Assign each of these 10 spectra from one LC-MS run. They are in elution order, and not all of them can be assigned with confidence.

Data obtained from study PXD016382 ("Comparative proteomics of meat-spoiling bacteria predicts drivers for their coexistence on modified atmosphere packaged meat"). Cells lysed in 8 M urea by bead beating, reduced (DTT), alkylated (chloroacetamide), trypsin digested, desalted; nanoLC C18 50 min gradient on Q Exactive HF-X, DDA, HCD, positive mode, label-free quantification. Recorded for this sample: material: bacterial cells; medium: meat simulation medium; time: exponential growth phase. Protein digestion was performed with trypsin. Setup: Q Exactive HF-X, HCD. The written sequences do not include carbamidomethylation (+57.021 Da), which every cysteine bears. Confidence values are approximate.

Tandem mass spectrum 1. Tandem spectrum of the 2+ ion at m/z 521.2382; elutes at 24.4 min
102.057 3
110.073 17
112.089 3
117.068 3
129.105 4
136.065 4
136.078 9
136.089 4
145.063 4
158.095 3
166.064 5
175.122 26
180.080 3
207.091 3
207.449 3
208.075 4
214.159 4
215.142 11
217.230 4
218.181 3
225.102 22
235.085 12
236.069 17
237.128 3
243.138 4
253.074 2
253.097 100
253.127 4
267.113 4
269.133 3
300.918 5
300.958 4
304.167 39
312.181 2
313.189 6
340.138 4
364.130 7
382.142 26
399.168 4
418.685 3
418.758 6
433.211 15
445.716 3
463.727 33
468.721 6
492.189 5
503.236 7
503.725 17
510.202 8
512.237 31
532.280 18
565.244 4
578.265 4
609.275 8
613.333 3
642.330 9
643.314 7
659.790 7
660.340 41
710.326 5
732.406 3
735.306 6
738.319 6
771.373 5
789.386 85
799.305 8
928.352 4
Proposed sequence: unknown

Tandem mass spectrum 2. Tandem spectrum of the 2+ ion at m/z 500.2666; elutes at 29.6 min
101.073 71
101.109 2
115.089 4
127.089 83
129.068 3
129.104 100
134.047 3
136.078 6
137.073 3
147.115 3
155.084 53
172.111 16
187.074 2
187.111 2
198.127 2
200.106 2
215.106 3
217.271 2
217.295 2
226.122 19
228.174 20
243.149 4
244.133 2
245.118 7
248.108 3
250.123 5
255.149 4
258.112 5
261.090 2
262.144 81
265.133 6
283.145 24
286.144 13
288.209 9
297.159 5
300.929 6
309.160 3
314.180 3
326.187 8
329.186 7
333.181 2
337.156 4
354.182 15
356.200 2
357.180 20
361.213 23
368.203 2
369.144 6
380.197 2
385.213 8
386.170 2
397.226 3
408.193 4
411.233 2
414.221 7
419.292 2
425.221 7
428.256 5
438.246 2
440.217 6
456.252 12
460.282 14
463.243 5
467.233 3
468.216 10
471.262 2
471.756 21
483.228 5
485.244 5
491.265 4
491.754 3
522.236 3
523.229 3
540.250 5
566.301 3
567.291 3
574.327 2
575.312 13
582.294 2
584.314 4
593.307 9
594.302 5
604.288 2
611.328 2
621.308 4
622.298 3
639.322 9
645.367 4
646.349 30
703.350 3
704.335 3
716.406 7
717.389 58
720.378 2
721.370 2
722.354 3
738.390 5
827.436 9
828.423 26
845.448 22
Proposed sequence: unidentified

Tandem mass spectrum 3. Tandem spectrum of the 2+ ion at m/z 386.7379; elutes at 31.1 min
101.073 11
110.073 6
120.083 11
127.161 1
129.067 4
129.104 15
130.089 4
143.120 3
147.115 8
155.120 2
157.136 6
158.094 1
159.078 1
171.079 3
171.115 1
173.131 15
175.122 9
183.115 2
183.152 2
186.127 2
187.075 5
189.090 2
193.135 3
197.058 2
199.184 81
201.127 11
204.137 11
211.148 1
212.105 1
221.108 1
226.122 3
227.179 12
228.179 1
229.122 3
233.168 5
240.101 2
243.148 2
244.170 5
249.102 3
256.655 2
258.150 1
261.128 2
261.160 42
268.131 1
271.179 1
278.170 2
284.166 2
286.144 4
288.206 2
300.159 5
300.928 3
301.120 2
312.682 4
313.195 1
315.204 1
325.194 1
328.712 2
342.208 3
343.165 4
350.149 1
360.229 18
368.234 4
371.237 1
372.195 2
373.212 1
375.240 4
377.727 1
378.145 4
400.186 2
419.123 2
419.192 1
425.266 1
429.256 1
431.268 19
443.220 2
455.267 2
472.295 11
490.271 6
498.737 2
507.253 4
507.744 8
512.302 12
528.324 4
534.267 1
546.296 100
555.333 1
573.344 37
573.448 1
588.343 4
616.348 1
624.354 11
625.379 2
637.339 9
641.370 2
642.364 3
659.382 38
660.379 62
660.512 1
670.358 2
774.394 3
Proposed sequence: IIDAVGGK (99%)
Backbone bonds with an ion: 7 of 7
Fragment assignments:
129.104  y1-H2O
130.089  y1-NH3
143.120  int(AV-CO)
147.115  y1
159.078  int(DA-CO)
171.115  int(AV)
186.127  y2-H2O
187.075  int(DA)
199.184  a2
201.127  int(ID-CO)
204.137  y2
227.179  b2
229.122  int(ID)
243.148  y3-H2O
261.160  y3
286.144  int(DAV)
300.159  int(IDA)
342.208  b3
343.165  int(DAVG)
360.229  y4
431.268  y5
546.296  y6
641.370  y7-H2O
659.382  y7

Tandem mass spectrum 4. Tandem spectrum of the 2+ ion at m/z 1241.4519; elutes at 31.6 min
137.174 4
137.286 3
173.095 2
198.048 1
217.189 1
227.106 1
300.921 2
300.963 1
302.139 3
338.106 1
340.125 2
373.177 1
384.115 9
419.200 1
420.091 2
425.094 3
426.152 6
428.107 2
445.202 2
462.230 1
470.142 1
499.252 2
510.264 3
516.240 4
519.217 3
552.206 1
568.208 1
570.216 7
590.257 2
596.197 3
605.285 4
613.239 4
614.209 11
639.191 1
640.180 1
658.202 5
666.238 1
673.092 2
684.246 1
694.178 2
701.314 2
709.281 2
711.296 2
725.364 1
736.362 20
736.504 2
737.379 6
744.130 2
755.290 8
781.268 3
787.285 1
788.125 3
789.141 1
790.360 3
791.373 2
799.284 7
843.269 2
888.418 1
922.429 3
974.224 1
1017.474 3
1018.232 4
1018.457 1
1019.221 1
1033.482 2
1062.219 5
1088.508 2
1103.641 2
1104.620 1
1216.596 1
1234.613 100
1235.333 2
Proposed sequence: unidentified

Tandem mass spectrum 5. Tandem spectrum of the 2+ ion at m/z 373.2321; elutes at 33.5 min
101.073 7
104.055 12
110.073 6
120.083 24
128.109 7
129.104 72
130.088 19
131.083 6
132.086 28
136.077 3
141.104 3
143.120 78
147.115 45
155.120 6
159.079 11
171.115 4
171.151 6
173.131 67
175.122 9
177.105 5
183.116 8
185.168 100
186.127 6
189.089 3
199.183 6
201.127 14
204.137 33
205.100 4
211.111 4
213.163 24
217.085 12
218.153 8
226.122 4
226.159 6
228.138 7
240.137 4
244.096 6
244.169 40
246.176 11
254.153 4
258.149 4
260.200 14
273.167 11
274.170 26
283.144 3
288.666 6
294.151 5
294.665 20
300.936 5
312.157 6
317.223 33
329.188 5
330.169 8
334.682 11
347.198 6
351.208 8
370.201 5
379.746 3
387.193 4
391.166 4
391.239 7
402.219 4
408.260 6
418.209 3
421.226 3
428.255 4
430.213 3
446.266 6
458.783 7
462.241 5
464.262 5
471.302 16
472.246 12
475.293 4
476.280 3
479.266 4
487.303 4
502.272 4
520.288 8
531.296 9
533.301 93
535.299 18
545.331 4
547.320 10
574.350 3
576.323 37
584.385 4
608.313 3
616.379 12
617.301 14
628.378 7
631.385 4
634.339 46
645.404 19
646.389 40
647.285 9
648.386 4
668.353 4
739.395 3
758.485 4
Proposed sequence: VLSELGK (95%)
Backbone bonds with an ion: 6 of 6
Fragment assignments:
129.104  y1-H2O
130.088  y1-NH3
147.115  y1
185.168  a2
186.127  y2-H2O
204.137  y2
213.163  b2
258.149  y5-H2O(2+)
317.223  y3
330.169  int(LSE)
387.193  int(SELG)
428.255  y4-H2O
446.266  y4
533.301  y5
628.378  y6-H2O
646.389  y6

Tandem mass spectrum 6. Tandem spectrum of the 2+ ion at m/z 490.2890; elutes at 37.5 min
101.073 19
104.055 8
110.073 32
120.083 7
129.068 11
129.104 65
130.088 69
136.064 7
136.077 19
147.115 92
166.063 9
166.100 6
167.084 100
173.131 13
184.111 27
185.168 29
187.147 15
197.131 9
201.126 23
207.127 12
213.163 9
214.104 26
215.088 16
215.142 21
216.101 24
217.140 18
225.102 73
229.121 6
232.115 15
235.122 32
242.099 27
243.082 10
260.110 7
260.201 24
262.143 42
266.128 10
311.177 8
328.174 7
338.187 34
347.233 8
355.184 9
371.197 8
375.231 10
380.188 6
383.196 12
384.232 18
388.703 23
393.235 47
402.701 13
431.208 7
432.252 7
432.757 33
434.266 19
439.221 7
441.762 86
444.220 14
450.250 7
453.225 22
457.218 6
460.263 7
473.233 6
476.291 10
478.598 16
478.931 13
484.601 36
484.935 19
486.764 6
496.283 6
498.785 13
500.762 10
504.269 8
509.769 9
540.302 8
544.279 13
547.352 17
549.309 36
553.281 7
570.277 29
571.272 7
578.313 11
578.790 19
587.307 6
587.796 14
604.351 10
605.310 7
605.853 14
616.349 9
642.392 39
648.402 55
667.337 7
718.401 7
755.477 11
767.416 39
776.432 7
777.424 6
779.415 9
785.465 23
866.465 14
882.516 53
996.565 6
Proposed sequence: SHIPIGDLK (90%)
Backbone bonds with an ion: 6 of 8
Fragment assignments:
110.073  H immonium
129.104  y1-H2O
130.088  y1-NH3
147.115  y1
225.102  b2
260.201  y2
338.187  b3
375.231  y3
432.252  y4
642.392  y6
755.477  y7
Probable second peptide in the scan: QMITNPHTISSIK [z=3] - b2 260.110, y3 347.233, y4 434.266, y5 547.352, y6 648.402, y7 785.465, y8 882.516, y9 996.565

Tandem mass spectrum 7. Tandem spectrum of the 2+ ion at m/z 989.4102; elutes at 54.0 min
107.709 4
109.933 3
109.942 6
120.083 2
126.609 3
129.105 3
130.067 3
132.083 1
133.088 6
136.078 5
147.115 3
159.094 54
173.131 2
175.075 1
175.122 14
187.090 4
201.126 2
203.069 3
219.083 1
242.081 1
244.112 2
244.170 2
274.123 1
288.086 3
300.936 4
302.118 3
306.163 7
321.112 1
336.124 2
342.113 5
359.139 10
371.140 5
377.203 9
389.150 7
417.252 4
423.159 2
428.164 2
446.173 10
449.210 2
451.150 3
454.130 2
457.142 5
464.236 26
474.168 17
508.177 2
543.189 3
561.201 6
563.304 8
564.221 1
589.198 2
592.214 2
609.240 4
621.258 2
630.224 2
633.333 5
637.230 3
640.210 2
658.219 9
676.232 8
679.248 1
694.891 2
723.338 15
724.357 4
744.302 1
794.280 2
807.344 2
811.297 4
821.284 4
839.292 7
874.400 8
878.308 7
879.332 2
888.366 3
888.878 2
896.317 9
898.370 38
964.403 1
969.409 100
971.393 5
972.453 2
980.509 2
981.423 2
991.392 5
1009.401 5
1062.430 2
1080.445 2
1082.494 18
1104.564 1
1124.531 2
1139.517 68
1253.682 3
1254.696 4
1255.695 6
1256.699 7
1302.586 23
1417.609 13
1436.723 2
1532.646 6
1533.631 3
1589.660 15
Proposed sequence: unknown

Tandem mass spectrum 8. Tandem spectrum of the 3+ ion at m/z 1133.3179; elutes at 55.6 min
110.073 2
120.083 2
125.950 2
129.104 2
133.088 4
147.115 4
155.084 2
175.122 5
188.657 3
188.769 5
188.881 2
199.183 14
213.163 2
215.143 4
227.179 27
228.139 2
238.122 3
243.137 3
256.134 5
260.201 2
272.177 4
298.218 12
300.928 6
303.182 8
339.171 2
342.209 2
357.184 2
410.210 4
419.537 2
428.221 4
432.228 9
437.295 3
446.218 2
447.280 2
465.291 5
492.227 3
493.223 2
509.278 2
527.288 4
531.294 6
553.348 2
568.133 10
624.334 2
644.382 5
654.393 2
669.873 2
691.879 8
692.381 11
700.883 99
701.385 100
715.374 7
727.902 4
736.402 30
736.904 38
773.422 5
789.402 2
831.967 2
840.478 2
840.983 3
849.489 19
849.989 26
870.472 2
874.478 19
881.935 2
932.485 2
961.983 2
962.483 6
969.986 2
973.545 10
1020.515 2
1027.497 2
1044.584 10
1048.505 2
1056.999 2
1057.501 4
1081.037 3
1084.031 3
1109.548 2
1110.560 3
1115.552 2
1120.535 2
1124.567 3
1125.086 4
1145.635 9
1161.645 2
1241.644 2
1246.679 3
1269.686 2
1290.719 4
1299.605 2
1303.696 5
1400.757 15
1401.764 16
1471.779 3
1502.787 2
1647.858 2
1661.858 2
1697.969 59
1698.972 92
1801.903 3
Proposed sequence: unidentified

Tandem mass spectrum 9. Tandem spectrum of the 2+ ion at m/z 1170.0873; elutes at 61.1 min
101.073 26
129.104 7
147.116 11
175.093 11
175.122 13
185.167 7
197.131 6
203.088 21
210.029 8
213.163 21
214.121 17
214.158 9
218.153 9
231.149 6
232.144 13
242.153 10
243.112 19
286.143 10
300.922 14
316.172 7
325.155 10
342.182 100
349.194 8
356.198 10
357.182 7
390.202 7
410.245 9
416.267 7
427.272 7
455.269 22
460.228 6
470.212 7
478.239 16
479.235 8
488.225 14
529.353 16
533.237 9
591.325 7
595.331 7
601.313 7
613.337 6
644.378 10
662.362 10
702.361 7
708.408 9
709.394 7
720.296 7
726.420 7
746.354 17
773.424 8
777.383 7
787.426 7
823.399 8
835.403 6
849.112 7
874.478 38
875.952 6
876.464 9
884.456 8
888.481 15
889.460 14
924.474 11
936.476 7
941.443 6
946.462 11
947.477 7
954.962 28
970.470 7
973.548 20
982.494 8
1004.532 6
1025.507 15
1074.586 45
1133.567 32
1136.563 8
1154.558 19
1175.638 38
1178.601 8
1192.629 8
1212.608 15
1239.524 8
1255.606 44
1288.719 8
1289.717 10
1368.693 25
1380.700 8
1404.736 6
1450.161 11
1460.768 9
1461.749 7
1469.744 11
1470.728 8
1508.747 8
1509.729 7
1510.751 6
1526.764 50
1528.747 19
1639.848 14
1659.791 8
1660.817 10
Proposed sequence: not identified

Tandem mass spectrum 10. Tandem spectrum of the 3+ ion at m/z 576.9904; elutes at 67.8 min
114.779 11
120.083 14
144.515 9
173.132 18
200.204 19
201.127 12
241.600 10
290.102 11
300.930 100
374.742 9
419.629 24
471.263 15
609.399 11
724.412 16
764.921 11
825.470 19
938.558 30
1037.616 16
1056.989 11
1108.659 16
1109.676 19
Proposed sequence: LSSDFAAVITDLLAHR (90%)
Backbone bonds with an ion: 7 of 15
Fragment assignments:
120.083  F immonium
173.132  a2
201.127  b2
290.102  int(SSD)
609.399  y5
724.412  y6
764.921  y14(2+)
825.470  y7
938.558  y8
1037.616  y9
1108.659  y10